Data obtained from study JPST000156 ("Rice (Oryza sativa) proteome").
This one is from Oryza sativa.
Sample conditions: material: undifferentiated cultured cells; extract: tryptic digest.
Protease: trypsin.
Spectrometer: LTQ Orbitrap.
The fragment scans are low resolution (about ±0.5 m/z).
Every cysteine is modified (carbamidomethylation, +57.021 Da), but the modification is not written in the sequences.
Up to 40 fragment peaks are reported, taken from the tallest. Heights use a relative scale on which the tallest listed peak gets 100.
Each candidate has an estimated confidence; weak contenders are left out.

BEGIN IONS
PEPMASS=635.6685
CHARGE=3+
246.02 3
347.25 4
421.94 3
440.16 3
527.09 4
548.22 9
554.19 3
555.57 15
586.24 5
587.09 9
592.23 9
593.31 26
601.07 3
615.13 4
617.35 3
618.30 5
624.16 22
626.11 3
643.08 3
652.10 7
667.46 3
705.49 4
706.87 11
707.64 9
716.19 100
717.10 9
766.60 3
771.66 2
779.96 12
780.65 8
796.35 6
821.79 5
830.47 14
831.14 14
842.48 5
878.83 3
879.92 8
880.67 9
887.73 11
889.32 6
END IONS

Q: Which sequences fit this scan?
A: MNTKPSHGPIHFRSPAK [0.99]

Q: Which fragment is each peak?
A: 246.02 [b2]; 347.25 [b3]; 421.94 [y7 2+]; 527.09 [y9 2+]; 555.57 [y10 2+]; 587.09 [b16 3+]; 601.07 [b11 2+]; 624.16 [y11 2+]; 667.46 [y12 2+]; 705.49 [y6]; 706.87 [y13-H2O 2+]; 716.19 [y13 2+]; 779.96 [y14 2+]; 796.35 [b7]; 830.47 [y15 2+]; 842.48 [y7]; 879.92 [b16 2+]; 887.73 [y16 2+]

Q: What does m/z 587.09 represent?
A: The m/z 587.09 peak is b16 3+, meaning the first 16 residues (MNTKPSHGPIHFRSPA), charge 3+.

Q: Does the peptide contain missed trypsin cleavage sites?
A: Yes, 1; the enzyme did not cut after R13.

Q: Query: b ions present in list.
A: b2, b3, b7, b11 and b16.

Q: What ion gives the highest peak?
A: m/z 716.19: y13 2+, the last 13 residues (PSHGPIHFRSPAK), charge 2+.